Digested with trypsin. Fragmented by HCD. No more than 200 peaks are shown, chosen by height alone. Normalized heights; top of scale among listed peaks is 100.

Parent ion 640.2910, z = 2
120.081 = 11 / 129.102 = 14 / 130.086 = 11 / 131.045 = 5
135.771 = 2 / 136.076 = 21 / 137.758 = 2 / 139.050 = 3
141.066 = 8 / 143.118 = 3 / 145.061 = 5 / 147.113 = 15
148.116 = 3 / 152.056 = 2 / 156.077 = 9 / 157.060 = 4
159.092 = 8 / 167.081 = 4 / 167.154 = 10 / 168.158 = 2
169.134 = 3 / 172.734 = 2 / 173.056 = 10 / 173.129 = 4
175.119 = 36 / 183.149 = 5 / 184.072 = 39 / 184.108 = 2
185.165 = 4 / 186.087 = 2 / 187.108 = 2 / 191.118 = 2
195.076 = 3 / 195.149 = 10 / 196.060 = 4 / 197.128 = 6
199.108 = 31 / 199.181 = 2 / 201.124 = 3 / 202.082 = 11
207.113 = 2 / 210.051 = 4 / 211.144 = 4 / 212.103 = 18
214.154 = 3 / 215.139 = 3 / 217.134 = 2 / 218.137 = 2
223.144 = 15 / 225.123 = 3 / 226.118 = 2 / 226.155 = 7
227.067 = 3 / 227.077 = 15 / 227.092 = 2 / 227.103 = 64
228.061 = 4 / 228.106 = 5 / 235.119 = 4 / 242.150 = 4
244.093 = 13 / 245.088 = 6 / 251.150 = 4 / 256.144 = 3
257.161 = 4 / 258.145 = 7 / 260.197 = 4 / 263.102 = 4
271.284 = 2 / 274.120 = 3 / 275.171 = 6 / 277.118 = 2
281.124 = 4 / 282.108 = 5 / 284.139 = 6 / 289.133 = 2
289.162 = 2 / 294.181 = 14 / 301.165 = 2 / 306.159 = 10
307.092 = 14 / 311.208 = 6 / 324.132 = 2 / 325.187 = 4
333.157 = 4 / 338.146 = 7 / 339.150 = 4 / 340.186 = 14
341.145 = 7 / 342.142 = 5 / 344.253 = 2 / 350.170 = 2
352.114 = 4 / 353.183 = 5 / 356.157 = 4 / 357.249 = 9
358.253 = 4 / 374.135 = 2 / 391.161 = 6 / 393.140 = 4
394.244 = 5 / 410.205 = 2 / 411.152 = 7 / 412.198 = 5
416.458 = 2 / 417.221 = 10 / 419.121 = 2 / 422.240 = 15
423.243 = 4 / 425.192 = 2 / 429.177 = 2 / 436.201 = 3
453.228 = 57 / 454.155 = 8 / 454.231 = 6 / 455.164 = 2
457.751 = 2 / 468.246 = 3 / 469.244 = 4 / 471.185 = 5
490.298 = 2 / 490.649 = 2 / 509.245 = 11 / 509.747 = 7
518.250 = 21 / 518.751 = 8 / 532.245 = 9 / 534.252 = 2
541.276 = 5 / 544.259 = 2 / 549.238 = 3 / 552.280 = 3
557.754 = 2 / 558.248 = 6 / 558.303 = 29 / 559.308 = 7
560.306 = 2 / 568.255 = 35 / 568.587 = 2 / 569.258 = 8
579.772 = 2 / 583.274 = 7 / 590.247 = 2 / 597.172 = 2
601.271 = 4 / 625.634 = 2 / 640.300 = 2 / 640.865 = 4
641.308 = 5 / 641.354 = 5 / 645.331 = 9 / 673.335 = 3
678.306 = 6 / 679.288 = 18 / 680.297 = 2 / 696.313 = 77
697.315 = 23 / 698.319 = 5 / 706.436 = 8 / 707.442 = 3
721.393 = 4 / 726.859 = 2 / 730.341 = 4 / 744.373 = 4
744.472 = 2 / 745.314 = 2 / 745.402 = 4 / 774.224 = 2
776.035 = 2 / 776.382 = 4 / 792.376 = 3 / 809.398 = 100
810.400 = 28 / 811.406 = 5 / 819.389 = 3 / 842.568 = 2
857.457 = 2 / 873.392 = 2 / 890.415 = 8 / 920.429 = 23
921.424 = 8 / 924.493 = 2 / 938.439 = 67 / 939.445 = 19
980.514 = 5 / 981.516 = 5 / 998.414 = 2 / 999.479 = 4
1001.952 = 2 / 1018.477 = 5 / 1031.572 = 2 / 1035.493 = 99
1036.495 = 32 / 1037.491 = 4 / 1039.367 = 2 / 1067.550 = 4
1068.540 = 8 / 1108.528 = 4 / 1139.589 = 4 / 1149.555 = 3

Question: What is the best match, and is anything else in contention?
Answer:
1. (carb)-SNPEIQDFMR (0.99)

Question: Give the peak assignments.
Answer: 175.119 is y1, 306.159 is y2, 453.228 is y3, 568.255 is y4, 696.313 is y5, 809.398 is y6, 938.439 is y7, 1035.493 is y8, 518.250 is y8++, 131.045 is b1, 245.088 is b2, 342.142 is b3, 471.185 is b4, 289.133 is y2-NH3, 436.201 is y3-NH3, 678.306 is y5-H2O, 679.288 is y5-NH3, 792.376 is y6-NH3, 920.429 is y7-H2O, 509.245 is y8-H2O++, 227.077 is b2-H2O, 228.061 is b2-NH3, 324.132 is b3-H2O, 454.155 is b4-NH3, 184.108 is int. NP-CO, 199.108 is int. PE-CO, 212.103 is int. NP, 214.154 is int. IQ-CO, 227.103 is int. PE, 242.150 is int. IQ, 244.093 is int. QD, 263.102 is int. DF, 340.186 is int. PEI, 341.145 is int. NPE, 391.161 is int. QDF, 454.231 is int. NPEI, 468.246 is int. PEIQ, 583.274 is int. PEIQD, 730.341 is int. PEIQDF, 120.081 is imm F, 228.106 is int. PE 13C, 509.747 is y8-H2O++ 13C, 518.751 is y8++ 13C, 569.258 is y4 13C, 680.297 is y5-NH3 13C, 697.315 is y5 13C, 698.319 is y5 13C2, 810.400 is y6 13C, 811.406 is y6 13C2, 939.445 is y7 13C, 1036.495 is y8 13C, 1037.491 is y8 13C2

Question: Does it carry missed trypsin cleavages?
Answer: No missed cleavages.

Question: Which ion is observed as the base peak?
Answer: m/z 809.398 represents y6, namely the last 6 residues (IQDFMR), charge 1+.

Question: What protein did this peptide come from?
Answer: Beta-hexosaminidase subunit alpha (HEXA, P06865), residues 331 to 340.